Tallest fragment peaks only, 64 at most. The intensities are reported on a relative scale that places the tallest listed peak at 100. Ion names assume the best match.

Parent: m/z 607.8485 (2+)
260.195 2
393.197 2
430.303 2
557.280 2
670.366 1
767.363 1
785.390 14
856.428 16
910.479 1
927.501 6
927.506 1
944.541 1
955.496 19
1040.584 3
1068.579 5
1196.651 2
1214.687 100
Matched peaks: 260.195 (y2 +IK); 430.303 (y4 +AV); 944.541 (y9); 557.280 (b5); 670.366 (b6 +I); 785.390 (b7 +D); 393.197 (b7++); 856.428 (b8 +A); 955.496 (b9 +V); 1068.579 (b10 +I); 927.506 (y9-NH3); 927.501 (a9); 1040.584 (a10); 1214.687 (parent)
Possible peptides:
  NRQGTIDAVIK (very high)
Mods: none
Mass error: +3.8 ppm
Intensity explained: 97%
Cleavages seen: 7 of 10
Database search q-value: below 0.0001
Measured neutral mass: 1213.682 Da
Order not fixed by the main ion series: N1-R2, Q3-T5

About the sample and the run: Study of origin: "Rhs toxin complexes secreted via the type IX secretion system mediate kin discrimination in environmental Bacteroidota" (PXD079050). Sample origin: Chryseobacterium nematophagum. The sample: material: culture supernatant (secreted proteins); time: overnight culture; extract: TCA precipitation. The proteins were cleaved with trypsin. Spectra from timsTOF HT.